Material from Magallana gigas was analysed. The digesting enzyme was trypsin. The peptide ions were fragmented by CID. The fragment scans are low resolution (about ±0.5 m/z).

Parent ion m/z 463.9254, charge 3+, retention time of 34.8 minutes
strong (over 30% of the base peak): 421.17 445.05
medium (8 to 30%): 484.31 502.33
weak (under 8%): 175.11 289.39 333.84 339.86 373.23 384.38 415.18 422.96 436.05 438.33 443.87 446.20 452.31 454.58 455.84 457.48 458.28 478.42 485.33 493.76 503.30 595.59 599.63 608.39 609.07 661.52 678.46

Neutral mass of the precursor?
Using (m/z − 1.00728) × 3, the mass is 1388.754 Da.

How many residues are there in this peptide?
Its length is 11 residues.

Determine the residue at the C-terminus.
Arginine, R.

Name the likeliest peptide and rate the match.
ETRDPITVFRR [99%]

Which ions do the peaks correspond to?
ion	m/z
y5++	339.86
y7++ +PI	445.05
y10+++ +TRD	421.17
b10++	608.39
y7-H2O++	436.05
b4-H2O	484.31
b4 or y8++	502.33
precursor-H2O+++	458.28

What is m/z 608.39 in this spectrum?
Ion b10++ is the peak at m/z 608.39: the first 10 residues (ETRDPITVFR), charge 2+.

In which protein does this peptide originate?
pyruvate dehydrogenase (acetyl-transferring) (CGI_10004181, K1QI11), residues 369 to 379 (other genes whose proteins hold it: 5).

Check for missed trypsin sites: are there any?
Missed cleavages: 2; C-terminal to R3 and R10.

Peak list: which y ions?
y5, y7 and y10.